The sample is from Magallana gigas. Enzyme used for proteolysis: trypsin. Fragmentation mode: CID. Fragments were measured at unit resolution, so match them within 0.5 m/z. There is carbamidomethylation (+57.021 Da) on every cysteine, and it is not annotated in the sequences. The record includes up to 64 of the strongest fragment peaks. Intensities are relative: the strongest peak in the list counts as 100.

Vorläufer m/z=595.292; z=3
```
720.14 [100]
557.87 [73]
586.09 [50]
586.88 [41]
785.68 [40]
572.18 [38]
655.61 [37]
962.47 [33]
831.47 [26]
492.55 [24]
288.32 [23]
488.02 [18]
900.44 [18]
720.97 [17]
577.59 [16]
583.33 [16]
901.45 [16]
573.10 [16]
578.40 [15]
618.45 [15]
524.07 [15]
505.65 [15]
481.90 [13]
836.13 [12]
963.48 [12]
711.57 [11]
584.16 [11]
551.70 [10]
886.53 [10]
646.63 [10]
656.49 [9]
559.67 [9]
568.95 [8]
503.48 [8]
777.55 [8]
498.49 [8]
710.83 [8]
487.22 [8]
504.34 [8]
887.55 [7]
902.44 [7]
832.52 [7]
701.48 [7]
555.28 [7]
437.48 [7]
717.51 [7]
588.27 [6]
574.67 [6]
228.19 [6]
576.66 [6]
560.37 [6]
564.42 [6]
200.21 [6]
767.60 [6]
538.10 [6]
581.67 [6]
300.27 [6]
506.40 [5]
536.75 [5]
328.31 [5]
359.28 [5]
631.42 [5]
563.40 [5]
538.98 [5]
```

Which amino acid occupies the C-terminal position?
Arginine, symbol R.

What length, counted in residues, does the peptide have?
Its length is 15 residues.

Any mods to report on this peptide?
Yes. To be listed: acetylation on the N-terminus.

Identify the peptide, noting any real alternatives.
[Acetyl]-ATMEEGLHLEKDVNR (near certain, 99%)

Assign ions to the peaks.
y8 2+ = 505.65 | y13 3+ = 524.07 | y14 3+ = 557.87 | b10 2+ = 577.59 | b5-H2O = 586.09 | y5 = 631.42 | y11 2+ = 655.61 | y12 2+ = 720.14 | y13 2+ = 785.68 | y14 2+ = 836.13

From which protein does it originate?
Protein lin-7 homolog (CGI_10020984, K1PTW4), residues 2 to 16.

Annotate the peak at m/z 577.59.
The peak at m/z 577.59 is assigned to b10 2+, which represents the first 10 residues (ATMEEGLHLE), charge 2+.

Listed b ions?
b10.